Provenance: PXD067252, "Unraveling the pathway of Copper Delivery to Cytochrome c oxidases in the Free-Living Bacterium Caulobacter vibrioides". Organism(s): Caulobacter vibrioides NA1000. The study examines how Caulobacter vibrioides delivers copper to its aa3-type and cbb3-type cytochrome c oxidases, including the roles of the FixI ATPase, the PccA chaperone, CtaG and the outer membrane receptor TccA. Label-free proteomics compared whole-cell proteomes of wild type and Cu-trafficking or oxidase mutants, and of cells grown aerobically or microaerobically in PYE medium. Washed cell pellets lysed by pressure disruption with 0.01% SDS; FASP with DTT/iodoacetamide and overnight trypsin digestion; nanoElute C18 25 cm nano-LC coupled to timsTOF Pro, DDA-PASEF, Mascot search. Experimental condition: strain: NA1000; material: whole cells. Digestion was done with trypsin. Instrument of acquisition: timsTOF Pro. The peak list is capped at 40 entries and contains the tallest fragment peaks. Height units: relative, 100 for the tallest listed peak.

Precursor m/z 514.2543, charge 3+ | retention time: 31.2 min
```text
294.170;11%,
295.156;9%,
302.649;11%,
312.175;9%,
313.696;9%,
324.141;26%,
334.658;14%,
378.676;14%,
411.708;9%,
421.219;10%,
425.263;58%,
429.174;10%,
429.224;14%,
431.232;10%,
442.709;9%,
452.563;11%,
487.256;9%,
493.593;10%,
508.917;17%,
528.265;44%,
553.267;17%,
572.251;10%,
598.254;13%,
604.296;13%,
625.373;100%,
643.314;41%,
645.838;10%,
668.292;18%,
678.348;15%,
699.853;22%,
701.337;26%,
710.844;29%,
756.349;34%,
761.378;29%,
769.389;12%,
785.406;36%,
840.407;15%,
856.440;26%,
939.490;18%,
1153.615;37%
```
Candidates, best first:
#1 WHITM(+15.99)AC(+57.02)SILHR (confidence 99%)
Modified residues: oxidation on M5 and carbamidomethylation on C7 | Theoretical neutral mass: 1539.7439 Da | Share of listed intensity explained: 37% | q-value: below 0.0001 | Protein match: Succinate dehydrogenase cytochrome b556 subunit (sdhC, A0A0H3CDW7) | Species: Caulobacter vibrioides | Residues the ladder does not order: W1-H2, I3-M5, S8-I9, H11-R12
What each peak is:
mz,ion
312.175,y(2)
425.263,y(3)
625.373,y(5)
785.406,y(6)
856.440,y(7)
324.141,b(2)
756.349,b(6)
378.676,b(6)++
295.156,y(2)-NH3